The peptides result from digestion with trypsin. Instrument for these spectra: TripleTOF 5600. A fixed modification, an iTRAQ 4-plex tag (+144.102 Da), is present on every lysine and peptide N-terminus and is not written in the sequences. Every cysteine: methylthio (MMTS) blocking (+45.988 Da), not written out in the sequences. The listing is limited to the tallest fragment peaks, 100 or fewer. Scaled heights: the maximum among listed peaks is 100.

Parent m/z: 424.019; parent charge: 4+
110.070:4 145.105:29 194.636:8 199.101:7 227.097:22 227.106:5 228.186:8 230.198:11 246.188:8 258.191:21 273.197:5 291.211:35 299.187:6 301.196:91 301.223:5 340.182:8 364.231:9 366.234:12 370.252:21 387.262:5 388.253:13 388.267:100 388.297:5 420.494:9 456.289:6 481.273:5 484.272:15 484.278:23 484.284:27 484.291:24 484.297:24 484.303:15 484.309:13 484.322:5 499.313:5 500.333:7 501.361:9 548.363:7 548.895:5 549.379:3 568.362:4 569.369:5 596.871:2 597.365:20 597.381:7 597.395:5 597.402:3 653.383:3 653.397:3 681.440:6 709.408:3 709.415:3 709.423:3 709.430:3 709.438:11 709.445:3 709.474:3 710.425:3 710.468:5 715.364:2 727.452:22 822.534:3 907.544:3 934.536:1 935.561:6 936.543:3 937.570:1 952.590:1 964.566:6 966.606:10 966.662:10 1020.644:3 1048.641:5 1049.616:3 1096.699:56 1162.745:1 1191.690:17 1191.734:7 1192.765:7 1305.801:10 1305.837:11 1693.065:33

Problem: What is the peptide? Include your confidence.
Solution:
* IPEIPKPELPK (0.99)

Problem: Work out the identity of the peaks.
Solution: 194.636 (y2++), 230.198 (a1), 258.191 (b1), 291.211 (y1), 364.231 (y5++), 366.234 (y7+++), 388.267 (y2), 456.289 (a3), 484.291 (b3), 484.322 (y3-NH3), 500.333 (y6++), 501.361 (y3), 596.871 (b8++), 597.365 (b4), 653.397 (b9++), 709.438 (y5-H2O), 710.425 (y5-NH3), 727.452 (y5), 966.606 (b6), 1096.699 (y7), 1192.765 (y8-NH3), 1305.801 (b9), 1693.065 (prec)

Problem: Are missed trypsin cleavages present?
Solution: Missed cleavages: none.

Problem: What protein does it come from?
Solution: Protein PELPK1 (PELPK1, Q9LXB8), residues 81 to 91 (not unique: other genes encoding it, 1).